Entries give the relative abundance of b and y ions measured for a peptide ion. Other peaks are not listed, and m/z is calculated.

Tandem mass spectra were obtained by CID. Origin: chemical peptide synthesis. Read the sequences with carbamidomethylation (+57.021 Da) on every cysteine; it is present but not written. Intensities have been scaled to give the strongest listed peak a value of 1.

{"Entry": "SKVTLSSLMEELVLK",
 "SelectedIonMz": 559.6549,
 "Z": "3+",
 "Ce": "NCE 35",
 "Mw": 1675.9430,
 "MZ": [216.134, 260.197, 315.203, 352.203, 359.265, 365.721, 408.745, 416.250, 431.241, 472.349, 474.265, 487.783, 529.334, 531.299, 538.786, 574.815, 601.392, 603.308, 616.366, 631.357, 659.850, 681.881, 703.398, 709.384, 730.435, 731.415, 765.926, 816.483, 861.475, 947.523, 974.559, 1061.591, 1318.692],
 "h": [0.10, 0.33, 0.02, 0.02, 0.32, 0.06, 0.31, 0.05, 0.54, 0.20, 0.38, 0.13, 0.20, 0.19, 0.25, 0.07, 0.37, 0.17, 0.12, 0.05, 0.10, 0.03, 0.21, 0.34, 1.00, 0.39, 0.31, 0.37, 0.78, 0.08, 0.03, 0.01, 0.01],
 "assignment": ["b2", "y2", "b3", "b7(2+)", "y3", "y6(2+)", "b8(2+)", "b4", "y7(2+)", "y4", "b9(2+)", "y8(2+)", "b5", "y9(2+)", "b10(2+)", "y10(2+)", "y5", "b11(2+)", "b6", "y11(2+)", "b12(2+)", "y12(2+)", "b7", "b13(2+)", "y6", "y13(2+)", "b14(2+)", "b8", "y7", "b9", "y8", "y9", "b12"]}

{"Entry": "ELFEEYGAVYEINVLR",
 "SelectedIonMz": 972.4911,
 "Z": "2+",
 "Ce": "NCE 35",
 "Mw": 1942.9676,
 "MZ": [288.203, 387.271, 390.202, 501.314, 503.290, 519.245, 614.398, 648.288, 648.851, 743.441, 777.894, 811.351, 851.428, 868.372, 906.504, 907.970, 939.409, 1005.573, 1038.478, 1076.610, 1133.631, 1201.541, 1296.695, 1330.584, 1425.737, 1443.668, 1554.780, 1557.711, 1656.779, 1769.863],
 "h": [0.02, 0.03, 0.02, 0.37, 0.01, 0.07, 0.18, 0.08, 0.03, 0.46, 0.02, 0.18, 0.17, 0.10, 1.00, 0.65, 0.31, 0.43, 0.58, 0.15, 0.44, 0.21, 0.30, 0.13, 0.10, 0.16, 0.06, 0.04, 0.08, 0.03],
 "assignment": ["y2", "y3", "b3", "y4", "y8(2+)", "b4", "y5", "b5", "y11(2+)", "y6", "y13(2+)", "b6", "y14(2+)", "b7", "y7", "y15(2+)", "b8", "y8", "b9", "y9", "y10", "b10", "y11", "b11", "y12", "b12", "y13", "b13", "b14", "b15"]}

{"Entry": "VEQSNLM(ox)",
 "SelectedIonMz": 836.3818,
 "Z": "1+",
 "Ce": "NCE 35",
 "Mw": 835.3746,
 "MZ": [279.137, 357.177, 393.180, 444.209, 480.212, 558.252, 608.271, 671.336, 737.313],
 "h": [0.05, 0.03, 0.04, 0.02, 0.14, 0.16, 0.32, 1.00, 0.02],
 "assignment": ["y2", "b3", "y3", "b4", "y4", "b5", "y5", "b6", "y6"]}

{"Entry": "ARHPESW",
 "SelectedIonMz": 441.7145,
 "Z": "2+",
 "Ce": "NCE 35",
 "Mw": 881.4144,
 "MZ": [205.097, 228.146, 292.129, 296.154, 328.145, 339.670, 365.204, 406.196, 421.172, 462.257, 518.225, 591.300, 655.283, 678.332],
 "h": [0.31, 0.18, 0.82, 0.14, 0.26, 0.55, 0.69, 0.09, 0.09, 0.05, 0.58, 1.00, 0.16, 0.25],
 "assignment": ["y1", "b2", "y2", "b5(2+)", "y5(2+)", "b6(2+)", "b3", "y6(2+)", "y3", "b4", "y4", "b5", "y5", "b6"]}

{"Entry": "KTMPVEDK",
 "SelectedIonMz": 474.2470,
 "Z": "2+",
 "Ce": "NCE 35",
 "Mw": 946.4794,
 "MZ": [147.113, 230.150, 245.629, 262.140, 343.681, 359.676, 361.190, 391.182, 401.194, 410.199, 458.243, 557.312, 587.304, 686.354, 718.344, 801.381, 819.392],
 "h": [0.10, 0.03, 0.10, 0.35, 0.10, 0.06, 0.19, 0.10, 0.06, 0.03, 0.19, 0.06, 0.35, 0.45, 0.42, 0.29, 1.00],
 "assignment": ["y1", "b2", "y4(2+)", "y2", "b6(2+)", "y6(2+)", "b3", "y3", "b7(2+)", "y7(2+)", "b4", "b5", "y5", "b6", "y6", "b7", "y7"]}

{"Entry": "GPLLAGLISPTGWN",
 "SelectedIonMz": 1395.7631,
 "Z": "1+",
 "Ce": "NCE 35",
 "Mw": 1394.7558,
 "MZ": [509.308, 574.262, 622.392, 661.294, 735.476, 774.378, 822.508, 887.462, 919.561, 944.484, 1015.521, 1020.609, 1077.630, 1263.710],
 "h": [0.02, 0.15, 0.10, 0.27, 0.23, 0.09, 0.23, 0.02, 0.01, 0.15, 0.06, 0.07, 0.11, 1.00],
 "assignment": ["b6", "y5", "b7", "y6", "b8", "y7", "b9", "y8", "b10", "y9", "y10", "b11", "b12", "b13"]}

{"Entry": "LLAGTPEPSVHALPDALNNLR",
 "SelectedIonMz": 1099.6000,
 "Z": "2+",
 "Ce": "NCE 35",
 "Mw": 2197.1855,
 "MZ": [456.282, 516.289, 551.798, 617.339, 629.373, 666.873, 682.377, 700.410, 749.899, 758.915, 815.437, 866.462, 871.963, 898.981, 912.490, 922.487, 950.997, 965.530, 986.516, 1025.574, 1043.058, 1173.626, 1233.670, 1286.710, 1332.738, 1383.763, 1419.770, 1498.790, 1516.823, 1569.827, 1645.866, 1682.911, 1742.918, 1900.988],
 "h": [0.02, 0.03, 0.01, 0.01, 0.05, 0.01, 0.04, 0.70, 0.03, 0.25, 0.02, 0.01, 0.67, 0.02, 1.00, 0.10, 0.14, 0.06, 0.27, 0.29, 0.03, 0.20, 0.42, 0.61, 0.05, 0.02, 0.04, 0.30, 0.47, 0.03, 0.02, 0.02, 0.24, 0.02],
 "assignment": ["b5", "y4", "b11(2+)", "y11(2+)", "y5", "y12(2+)", "b7", "y6", "b15(2+)", "y14(2+)", "y7", "b9", "y16(2+)", "b18(2+)", "y8", "y17(2+)", "y18(2+)", "b10", "y19(2+)", "y9", "y20(2+)", "b12", "y11", "b13", "y12", "b14", "y13", "b15", "y14", "b16", "y15", "b17", "y16", "y18"]}

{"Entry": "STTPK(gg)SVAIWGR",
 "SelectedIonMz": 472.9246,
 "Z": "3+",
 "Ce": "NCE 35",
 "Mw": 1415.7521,
 "MZ": [175.119, 189.087, 209.614, 232.140, 266.156, 290.135, 301.674, 315.166, 351.208, 358.682, 387.187, 394.724, 408.217, 418.220, 443.735, 500.277, 515.793, 531.304, 564.320, 593.317, 602.341, 614.844, 621.828, 629.325, 665.367, 701.409, 716.357, 788.441, 815.426, 886.463, 999.547],
 "h": [0.04, 0.11, 0.05, 0.18, 0.18, 0.06, 0.20, 0.04, 0.07, 0.04, 0.03, 0.09, 0.31, 1.00, 0.31, 0.36, 0.03, 0.65, 0.53, 0.17, 0.75, 0.82, 0.03, 0.07, 0.03, 0.05, 0.05, 0.02, 0.11, 0.14, 0.02],
 "assignment": ["y1", "b2", "y3(2+)", "y2", "y4(2+)", "b3", "y5(2+)", "b5(2+)", "y6(2+)", "b6(2+)", "b4", "y7(2+)", "b7(2+)", "y3", "b8(2+)", "b9(2+)", "y8(2+)", "y4", "y9(2+)", "b10(2+)", "y5", "y10(2+)", "b11(2+)", "b5", "y11(2+)", "y6", "b6", "y7", "b7", "b8", "b9"]}